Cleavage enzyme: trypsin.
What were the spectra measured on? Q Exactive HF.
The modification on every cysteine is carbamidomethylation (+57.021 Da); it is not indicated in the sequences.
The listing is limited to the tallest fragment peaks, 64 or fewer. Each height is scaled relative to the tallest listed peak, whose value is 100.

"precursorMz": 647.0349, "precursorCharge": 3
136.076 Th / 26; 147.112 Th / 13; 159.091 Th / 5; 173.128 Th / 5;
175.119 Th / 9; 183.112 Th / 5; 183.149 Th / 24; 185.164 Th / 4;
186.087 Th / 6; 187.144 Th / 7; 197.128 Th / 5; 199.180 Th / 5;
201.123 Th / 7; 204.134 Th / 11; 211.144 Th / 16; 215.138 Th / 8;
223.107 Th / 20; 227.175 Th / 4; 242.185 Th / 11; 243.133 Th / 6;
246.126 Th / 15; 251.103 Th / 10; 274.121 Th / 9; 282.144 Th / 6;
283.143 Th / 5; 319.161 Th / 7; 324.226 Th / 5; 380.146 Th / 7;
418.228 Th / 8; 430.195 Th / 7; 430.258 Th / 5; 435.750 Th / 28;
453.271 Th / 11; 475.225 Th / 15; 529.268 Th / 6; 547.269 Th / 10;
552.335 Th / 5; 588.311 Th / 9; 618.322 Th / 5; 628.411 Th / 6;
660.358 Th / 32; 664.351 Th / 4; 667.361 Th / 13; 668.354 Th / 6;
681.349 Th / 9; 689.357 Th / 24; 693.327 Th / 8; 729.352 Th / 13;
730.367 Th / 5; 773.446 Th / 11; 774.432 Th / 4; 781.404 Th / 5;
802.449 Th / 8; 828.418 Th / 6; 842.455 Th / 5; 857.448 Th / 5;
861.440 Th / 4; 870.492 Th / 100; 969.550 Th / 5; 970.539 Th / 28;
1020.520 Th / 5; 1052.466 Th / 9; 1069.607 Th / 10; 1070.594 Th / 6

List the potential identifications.
IKPTTPFGQVPILEVDGK
Certainty: 99%

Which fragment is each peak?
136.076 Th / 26 unassigned; 147.112 Th / 13 y1; 159.091 Th / 5 unassigned; 173.128 Th / 5 unassigned;
175.119 Th / 9 unassigned; 183.112 Th / 5 unassigned; 183.149 Th / 24 int PI-CO; 185.164 Th / 4 unassigned;
186.087 Th / 6 int GQ; 187.144 Th / 7 unassigned; 197.128 Th / 5 int VP; 199.180 Th / 5 int IL-CO;
201.123 Th / 7 unassigned; 204.134 Th / 11 y2; 211.144 Th / 16 int PI; 215.138 Th / 8 int LE-CO;
223.107 Th / 20 unassigned; 227.175 Th / 4 int IL; 242.185 Th / 11 b2; 243.133 Th / 6 int LE;
246.126 Th / 15 unassigned; 251.103 Th / 10 unassigned; 274.121 Th / 9 unassigned; 282.144 Th / 6 unassigned;
283.143 Th / 5 unassigned; 319.161 Th / 7 y3; 324.226 Th / 5 int PIL; 380.146 Th / 7 unassigned;
418.228 Th / 8 y4; 430.195 Th / 7 unassigned; 430.258 Th / 5 unassigned; 435.750 Th / 28 y8²⁺;
453.271 Th / 11 int PILE; 475.225 Th / 15 unassigned; 529.268 Th / 6 y5-H2O; 547.269 Th / 10 y5;
552.335 Th / 5 int PILEV; 588.311 Th / 9 unassigned; 618.322 Th / 5 unassigned; 628.411 Th / 6 unassigned;
660.358 Th / 32 y6; 664.351 Th / 4 unassigned; 667.361 Th / 13 int PILEVD; 668.354 Th / 6 unassigned;
681.349 Th / 9 unassigned; 689.357 Th / 24 unassigned; 693.327 Th / 8 unassigned; 729.352 Th / 13 unassigned;
730.367 Th / 5 unassigned; 773.446 Th / 11 y7; 774.432 Th / 4 unassigned; 781.404 Th / 5 unassigned;
802.449 Th / 8 b15-NH3²⁺; 828.418 Th / 6 unassigned; 842.455 Th / 5 unassigned; 857.448 Th / 5 unassigned;
861.440 Th / 4 unassigned; 870.492 Th / 100 y8; 969.550 Th / 5 y9; 970.539 Th / 28 b9;
1020.520 Th / 5 unassigned; 1052.466 Th / 9 unassigned; 1069.607 Th / 10 b10; 1070.594 Th / 6 unassigned